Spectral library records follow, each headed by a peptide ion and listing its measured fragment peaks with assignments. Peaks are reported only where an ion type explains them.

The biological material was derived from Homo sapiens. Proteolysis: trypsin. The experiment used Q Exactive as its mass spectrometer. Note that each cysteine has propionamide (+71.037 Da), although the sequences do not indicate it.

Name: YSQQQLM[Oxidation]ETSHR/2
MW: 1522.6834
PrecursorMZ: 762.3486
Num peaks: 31
84.045 25 imm(E-H2O)
86.097 8 imm(L/I)
101.071 100 imm(Q)
110.071 3 imm(H)
112.087 15 imm(R-NH3)
136.076 56 imm(Y)
175.119 37 y1
216.098 11 int. SQ
223.107 16 a2
233.091 4 b2-H2O
251.102 10 b2
257.124 24 int. QQ
312.178 13 y2
344.157 7 int. SQQ
361.149 21 b3-H2O
379.161 6 b3
399.208 28 y3
500.257 24 y4
507.221 7 b4
564.758 2 y9-NH3++
573.277 2 y9++
628.790 4 y10-NH3++
629.299 21 y5
637.300 2 y10++
712.333 11 y6-CH4SO
776.331 10 y6
825.419 8 y7-CH4SO
889.413 6 y7
1255.570 19 y10-H2O
1296.626 7 y11-CH4SO
1360.612 8 y11
Match confidence: confident, 99%